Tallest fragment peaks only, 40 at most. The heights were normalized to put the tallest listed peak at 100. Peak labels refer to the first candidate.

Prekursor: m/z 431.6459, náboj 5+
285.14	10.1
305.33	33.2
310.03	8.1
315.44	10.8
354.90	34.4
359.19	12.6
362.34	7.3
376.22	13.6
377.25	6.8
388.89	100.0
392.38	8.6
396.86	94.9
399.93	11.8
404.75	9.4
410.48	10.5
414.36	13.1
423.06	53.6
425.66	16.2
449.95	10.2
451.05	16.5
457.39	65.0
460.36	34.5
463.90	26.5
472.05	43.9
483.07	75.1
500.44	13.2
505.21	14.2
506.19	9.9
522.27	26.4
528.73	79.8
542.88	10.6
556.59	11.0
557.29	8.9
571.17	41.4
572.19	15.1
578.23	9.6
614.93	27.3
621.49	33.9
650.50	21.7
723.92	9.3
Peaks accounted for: b4(2+) (354.90) | b1 (359.19) | y4(2+) (388.89) | y5(2+) (457.39) | b9(3+) (460.36) | b6(2+) (463.90) | b2 (472.05) | y9(3+) (483.07) | y10(3+) (528.73) | b7(2+) (556.59) | b3 (571.17) | b3 isotope (572.19) | y7(2+) (614.93) | b8(2+) (621.49) | y8(2+) (650.50) | y9(2+) (723.92)
Rank 1: [+229.1629]-ELVHFAWEHFK[+229.1629]PR
Confidence: confident
Other possibilities: -
Mods: a TMT 6/10/11-plex tag on the N-terminus and a TMT 6/10/11-plex tag on K11
Intensity explained: 60%
Cleavages seen: 9 of 12
Protein's organism: Mus musculus
Order not fixed by the main ion series: F10-R13

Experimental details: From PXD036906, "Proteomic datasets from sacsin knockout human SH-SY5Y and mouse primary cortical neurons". Sampled organism(s): Mus musculus. Proteins were subjected to digestion with trypsin. MS2 fragmentation method: CID. Fragment tolerance: 0.5 m/z.